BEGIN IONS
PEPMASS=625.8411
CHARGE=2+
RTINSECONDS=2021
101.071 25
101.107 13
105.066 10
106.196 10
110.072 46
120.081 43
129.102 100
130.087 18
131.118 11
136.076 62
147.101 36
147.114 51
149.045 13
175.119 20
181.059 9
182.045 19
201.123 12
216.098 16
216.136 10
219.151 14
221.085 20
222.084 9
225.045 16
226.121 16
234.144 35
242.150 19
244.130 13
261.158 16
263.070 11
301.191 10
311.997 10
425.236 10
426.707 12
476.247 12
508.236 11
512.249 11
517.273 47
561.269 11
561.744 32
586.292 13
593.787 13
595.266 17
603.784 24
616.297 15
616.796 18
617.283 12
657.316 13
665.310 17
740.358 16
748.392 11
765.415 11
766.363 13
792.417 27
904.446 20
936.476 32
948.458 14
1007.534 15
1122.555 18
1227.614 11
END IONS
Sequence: KDLESLSMISK
Match confidence: 0.99
Other possibilities: none found
Modified residues: none
Formula: C53H95N13O19S
Precursor error: +7.1 ppm
Share of listed intensity explained: 28%
Backbone bonds with an ion: 6 of 10
From protein: Exoribonuclease II, mitochondrial (DSS1, P39112)
Species: Saccharomyces cerevisiae
Residues whose order the peaks leave open: L3-E4, S5-M8
Peak labels:
a1	101.107
y1-H2O	129.102
y1-NH3	130.087
y1	147.114
a2	216.136
b2-H2O	226.121
y2	234.144
b2	244.130
y7-NH3	748.392
y7	765.415
b8	904.446
y9	1007.534
y10	1122.555

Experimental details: Sample: Saccharomyces cerevisiae. Recorded for this sample: material: mitochondria; genotype: fmp40 deletion; method: Orbitrap Exploris 480, DDA positive mode. Proteolysis was carried out with trypsin. Peptides were fragmented with HCD.